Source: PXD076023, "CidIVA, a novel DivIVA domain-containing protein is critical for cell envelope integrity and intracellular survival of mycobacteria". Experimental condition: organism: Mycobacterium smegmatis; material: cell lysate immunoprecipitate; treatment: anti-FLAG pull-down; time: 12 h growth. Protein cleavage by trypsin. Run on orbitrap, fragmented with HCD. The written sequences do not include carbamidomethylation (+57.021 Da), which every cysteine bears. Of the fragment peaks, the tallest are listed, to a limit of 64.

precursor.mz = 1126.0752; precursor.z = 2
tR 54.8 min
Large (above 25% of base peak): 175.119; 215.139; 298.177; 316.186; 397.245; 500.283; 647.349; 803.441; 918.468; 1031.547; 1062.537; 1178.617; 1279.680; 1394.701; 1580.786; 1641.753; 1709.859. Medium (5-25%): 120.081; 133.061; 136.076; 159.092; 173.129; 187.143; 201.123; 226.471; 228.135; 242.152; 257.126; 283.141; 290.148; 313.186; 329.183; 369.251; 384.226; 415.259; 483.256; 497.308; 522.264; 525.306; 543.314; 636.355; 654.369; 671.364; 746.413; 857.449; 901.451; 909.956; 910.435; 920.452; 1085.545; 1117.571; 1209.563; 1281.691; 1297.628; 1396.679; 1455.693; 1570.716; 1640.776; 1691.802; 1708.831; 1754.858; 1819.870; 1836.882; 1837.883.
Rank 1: TLTVQQWDTFLN[+0.9840]GVFPLDR 99%
PTMs: deamidation on N12; Molecular formula: C104H155N25O31; Calculated monoisotopic mass: 2250.1321 Da; Error: +1.7 ppm; Explained intensity: 77%; Bond coverage: 16 of 18; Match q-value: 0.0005; Observed mass: 2250.136 Da
Annotated peaks:
918.468,y8
500.283,y4
803.441,y7
1580.786,y13
1394.701,y12
298.177,b3-H2O
647.349,y5
1031.547,y9
316.186,b3
397.245,b4-H2O
175.119,y1
1279.680,y11
215.139,b2
1178.617,y10
187.143,a2
1837.883,y15 isotope
1691.802,y14-NH3
257.126,QQ internal
1836.882,y15
173.129,TV-CO internal
329.183,TVQ internal
1708.831,y14
159.092,immonium W
1819.870,y15-NH3
228.135,VQ internal
120.081,immonium F
525.306,b5-H2O
543.314,b5
290.148,y2
201.123,TV internal
746.413,y6
910.435,y15-NH3++
857.449,b7
671.364,b6
415.259,b4
1117.571,precursor-NH3++
909.956,y15-H2O++
901.451,y8-NH3
483.256,y4-NH3